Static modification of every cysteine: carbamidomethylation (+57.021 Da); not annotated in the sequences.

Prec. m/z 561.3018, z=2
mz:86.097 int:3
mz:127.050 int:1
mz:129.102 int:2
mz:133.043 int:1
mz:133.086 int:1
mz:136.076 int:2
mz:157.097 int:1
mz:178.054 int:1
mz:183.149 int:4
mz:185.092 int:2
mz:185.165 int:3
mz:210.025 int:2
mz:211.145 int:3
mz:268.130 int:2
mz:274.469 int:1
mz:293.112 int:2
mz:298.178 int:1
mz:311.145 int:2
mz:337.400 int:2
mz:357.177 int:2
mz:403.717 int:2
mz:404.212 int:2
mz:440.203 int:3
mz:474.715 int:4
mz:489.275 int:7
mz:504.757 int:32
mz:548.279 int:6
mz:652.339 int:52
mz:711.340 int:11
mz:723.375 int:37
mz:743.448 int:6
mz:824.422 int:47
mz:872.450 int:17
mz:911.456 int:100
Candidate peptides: {"LPSTAYSNLR": "almost certain"}
Theoretical neutral mass: 1120.5877 Da
Share of listed intensity explained: 80%
Bonds covered: 6 of 9
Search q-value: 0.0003
Interpreted peaks: 86.097 immonium L/I | 136.076 immonium Y | 157.097 internal PS-CO | 183.149 a2 | 185.092 internal PS | 211.145 b2 | 298.178 b3 | 357.177 internal PSTA | 489.275 y4 | 504.757 y9++ | 652.339 y5 | 723.375 y6 | 824.422 y7 | 911.456 y8

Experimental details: Enzymatic digestion was performed using trypsin. The measurements were made on Q Exactive.